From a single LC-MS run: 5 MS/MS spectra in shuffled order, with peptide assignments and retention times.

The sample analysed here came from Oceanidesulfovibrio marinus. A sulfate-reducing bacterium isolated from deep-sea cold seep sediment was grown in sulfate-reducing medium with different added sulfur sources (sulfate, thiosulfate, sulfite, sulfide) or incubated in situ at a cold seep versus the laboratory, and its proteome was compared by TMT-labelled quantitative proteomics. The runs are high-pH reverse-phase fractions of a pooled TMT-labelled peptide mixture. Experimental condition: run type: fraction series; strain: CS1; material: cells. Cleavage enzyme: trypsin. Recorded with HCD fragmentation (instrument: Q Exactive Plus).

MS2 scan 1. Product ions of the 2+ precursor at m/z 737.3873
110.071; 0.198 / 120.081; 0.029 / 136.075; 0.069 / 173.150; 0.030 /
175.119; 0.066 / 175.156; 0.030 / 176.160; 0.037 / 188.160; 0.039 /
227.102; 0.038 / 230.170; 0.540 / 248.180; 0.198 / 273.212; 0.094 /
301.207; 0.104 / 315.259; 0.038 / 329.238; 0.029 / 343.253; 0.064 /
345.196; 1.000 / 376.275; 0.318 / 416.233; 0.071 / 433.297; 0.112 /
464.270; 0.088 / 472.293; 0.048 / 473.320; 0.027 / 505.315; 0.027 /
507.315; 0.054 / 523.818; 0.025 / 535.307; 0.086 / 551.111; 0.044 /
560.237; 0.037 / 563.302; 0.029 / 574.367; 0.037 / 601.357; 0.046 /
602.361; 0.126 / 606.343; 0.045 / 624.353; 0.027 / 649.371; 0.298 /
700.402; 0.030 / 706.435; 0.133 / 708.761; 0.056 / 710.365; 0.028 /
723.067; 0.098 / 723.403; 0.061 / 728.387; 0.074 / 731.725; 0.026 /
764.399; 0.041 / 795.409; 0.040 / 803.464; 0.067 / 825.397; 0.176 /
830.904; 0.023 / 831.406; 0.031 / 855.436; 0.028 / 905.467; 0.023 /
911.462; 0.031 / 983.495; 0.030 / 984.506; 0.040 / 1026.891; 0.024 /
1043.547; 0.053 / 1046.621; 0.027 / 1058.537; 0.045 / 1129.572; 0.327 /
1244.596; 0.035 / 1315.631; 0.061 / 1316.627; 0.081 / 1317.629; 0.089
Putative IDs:
- [TMT6plex]-N[Deamidated]AFFDGSEK[TMT6plex]: confident, 99%
Fragment matches: y1 376.275 | y2 505.315 | y4 649.371 | y5 764.399 | y6 911.462 | y7 1058.537 | y8 1129.572 | b1 345.196 | b2 416.233 | b3 563.302 | b4 710.365 | b5 825.397 | a3 535.307 | imm(F) 120.081 | whole tag 230.170
Eluted at 32.9 min

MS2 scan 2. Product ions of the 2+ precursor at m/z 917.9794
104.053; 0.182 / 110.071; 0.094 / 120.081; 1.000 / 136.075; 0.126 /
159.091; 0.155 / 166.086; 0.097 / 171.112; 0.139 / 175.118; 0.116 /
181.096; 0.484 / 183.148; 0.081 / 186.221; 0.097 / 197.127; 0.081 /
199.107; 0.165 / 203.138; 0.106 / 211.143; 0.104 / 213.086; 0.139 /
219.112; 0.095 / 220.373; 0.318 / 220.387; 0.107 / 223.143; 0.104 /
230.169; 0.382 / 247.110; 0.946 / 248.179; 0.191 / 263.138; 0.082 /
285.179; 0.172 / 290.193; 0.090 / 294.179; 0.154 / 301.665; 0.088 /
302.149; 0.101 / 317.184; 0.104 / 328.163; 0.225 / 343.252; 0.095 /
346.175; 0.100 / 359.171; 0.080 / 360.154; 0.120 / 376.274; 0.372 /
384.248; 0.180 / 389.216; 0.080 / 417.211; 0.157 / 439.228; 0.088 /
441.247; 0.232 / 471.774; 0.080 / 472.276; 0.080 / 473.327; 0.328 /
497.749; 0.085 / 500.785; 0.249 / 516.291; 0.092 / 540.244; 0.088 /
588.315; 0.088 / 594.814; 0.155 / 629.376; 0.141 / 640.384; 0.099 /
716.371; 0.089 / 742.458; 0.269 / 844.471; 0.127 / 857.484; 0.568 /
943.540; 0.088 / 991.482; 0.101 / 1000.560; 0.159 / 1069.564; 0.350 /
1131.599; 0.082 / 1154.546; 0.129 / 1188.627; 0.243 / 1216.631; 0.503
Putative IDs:
- [TMT6plex]-PEAIGFVGMGIMGVPM: confident, 99%
Fragment matches: y2 247.110 | y3 346.175 | b4 640.384 | b6 844.471 | b7 943.540 | b8 1000.560 | b9 1131.599 | b10 1188.627 | MGI internal 302.149 | GMGI internal 359.171 | AIGF internal 389.216 | imm(M) 104.053 | imm(F) 120.081 | whole tag 230.169
Eluted at 57.7 min

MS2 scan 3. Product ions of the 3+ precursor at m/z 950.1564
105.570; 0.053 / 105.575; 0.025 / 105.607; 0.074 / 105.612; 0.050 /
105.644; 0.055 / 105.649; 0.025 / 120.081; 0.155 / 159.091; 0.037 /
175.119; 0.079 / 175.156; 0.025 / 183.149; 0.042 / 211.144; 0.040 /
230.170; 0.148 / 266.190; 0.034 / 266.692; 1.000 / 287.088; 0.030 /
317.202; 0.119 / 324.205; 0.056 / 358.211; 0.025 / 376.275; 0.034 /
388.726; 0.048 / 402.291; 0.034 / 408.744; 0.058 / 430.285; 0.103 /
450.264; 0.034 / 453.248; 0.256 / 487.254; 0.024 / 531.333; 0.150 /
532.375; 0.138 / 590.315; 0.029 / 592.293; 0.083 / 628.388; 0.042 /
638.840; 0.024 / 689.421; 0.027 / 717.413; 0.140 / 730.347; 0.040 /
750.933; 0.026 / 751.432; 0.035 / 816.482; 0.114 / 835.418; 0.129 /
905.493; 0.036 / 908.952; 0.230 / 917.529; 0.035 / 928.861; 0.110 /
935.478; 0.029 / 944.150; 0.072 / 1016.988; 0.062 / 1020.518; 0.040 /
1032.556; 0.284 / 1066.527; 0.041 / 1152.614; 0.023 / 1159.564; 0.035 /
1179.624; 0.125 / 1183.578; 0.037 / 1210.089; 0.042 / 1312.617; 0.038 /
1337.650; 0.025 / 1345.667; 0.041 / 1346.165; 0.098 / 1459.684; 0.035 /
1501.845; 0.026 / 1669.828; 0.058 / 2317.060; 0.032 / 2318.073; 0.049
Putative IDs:
- [TMT6plex]-SLTWVTDFPLFEYDEEDK[TMT6plex]R: confident, 99%
Fragment matches: y1 175.119 | y2 532.375 | y2 2+ 266.692 | y3 2+ 324.205 | y4 2+ 388.726 | y5 905.493 | y5 2+ 453.248 | y6 1020.518 | y7 1183.578 | y7 2+ 592.293 | y8 1312.617 | y9 1459.684 | y9 2+ 730.347 | y11 1669.828 | y11 2+ 835.418 | y12 2+ 908.952 | y14 2+ 1016.988 | y15 2+ 1066.527 | y16 2+ 1159.564 | y17 2+ 1210.089 | b1 317.202 | b2 430.285 | b3 531.333 | b4 717.413 | b5 816.482 | b6 917.529 | b7 1032.556 | b8 1179.624 | b17 2317.060 | a2 402.291 | a4 689.421 | prec-H2O 3+ 944.150 | PL-CO internal 183.149 | PL internal 211.144 | FPL internal 358.211 | PLFE internal 487.254 | imm(F) 120.081 | imm(W) 159.091 | whole tag 230.170 | b17 13C 2318.073
Eluted at 56.9 min

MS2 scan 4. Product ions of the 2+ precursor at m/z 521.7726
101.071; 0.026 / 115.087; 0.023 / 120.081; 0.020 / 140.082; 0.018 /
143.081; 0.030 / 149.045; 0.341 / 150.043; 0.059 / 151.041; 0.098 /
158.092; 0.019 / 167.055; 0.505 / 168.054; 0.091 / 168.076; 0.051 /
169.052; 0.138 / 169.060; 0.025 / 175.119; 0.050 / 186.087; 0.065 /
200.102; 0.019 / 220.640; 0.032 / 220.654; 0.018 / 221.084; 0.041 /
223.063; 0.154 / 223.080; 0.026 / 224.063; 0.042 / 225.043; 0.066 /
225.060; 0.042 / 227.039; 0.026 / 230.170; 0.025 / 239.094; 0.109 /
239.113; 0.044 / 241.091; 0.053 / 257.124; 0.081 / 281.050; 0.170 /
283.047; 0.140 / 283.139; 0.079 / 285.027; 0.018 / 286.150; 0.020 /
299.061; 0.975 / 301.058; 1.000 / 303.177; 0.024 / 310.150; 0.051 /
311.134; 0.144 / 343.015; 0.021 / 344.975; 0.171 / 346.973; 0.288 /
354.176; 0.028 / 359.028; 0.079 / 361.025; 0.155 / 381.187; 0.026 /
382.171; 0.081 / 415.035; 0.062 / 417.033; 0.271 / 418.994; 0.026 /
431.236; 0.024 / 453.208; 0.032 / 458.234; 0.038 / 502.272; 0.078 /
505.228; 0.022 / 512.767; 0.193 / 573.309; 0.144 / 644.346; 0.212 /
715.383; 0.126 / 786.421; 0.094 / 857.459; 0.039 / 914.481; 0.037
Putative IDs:
- QGAAAAAAQQR: confident, 99%
Fragment matches: y1 175.119 | y2 303.177 | y3 431.236 | y4 502.272 | y5 573.309 | y6 644.346 | y7 715.383 | y8 786.421 | y9 857.459 | y10 914.481 | b2 186.087 | b3 257.124 | y2-NH3 286.150 | b2-H2O 168.076 | b2-NH3 169.060 | b3-H2O 239.113 | b4-H2O 310.150 | b4-NH3 311.134 | b5-H2O 381.187 | b5-NH3 382.171 | b6-NH3 453.208 | a1 101.071 | a2 158.092 | prec-H2O 2+ 512.767 | GAA internal 200.102
Eluted at 6.3 min

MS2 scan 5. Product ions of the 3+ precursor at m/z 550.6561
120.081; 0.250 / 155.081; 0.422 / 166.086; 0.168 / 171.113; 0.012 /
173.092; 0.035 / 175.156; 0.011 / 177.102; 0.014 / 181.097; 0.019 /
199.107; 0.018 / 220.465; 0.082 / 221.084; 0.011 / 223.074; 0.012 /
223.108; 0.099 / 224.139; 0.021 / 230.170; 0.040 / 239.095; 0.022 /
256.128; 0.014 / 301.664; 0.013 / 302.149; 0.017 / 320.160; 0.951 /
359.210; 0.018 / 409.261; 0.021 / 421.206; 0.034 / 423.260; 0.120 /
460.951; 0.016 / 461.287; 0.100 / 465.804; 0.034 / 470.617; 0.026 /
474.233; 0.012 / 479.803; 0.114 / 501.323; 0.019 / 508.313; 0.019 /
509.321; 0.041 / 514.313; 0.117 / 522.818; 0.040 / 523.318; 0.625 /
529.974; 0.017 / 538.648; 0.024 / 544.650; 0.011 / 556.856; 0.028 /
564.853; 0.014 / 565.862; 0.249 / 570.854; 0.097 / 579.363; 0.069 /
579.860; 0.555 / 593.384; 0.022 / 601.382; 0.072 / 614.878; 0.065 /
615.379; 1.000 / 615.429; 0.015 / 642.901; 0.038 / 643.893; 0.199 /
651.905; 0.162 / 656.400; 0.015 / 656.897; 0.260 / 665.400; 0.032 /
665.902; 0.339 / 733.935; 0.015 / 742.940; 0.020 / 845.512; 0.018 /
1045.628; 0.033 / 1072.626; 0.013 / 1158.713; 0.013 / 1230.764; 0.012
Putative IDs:
- [TMT6plex]-EK[TMT6plex]EISIATPGF: confident, 99%
Fragment matches: y1 166.086 | y2 223.108 | y3 320.160 | y4 421.206 | b1 359.210 | b3 845.512 | b3 2+ 423.260 | b4 2+ 479.803 | b5 1045.628 | b5 2+ 523.318 | b6 1158.713 | b6 2+ 579.860 | b7 2+ 615.379 | b8 2+ 665.902 | b10 2+ 742.940 | y3-H2O 302.149 | y5-H2O 474.233 | b5-H2O 2+ 514.313 | b6-H2O 2+ 570.854 | b8-H2O 2+ 656.897 | b10-H2O 2+ 733.935 | prec-H2O 3+ 544.650 | PG internal 155.081 | TP-CO internal 171.113 | AT internal 173.092 | TP-H2O internal 181.097 | TP internal 199.107 | TPG internal 256.128 | imm(F) 120.081 | whole tag 230.170
Eluted at 42.1 min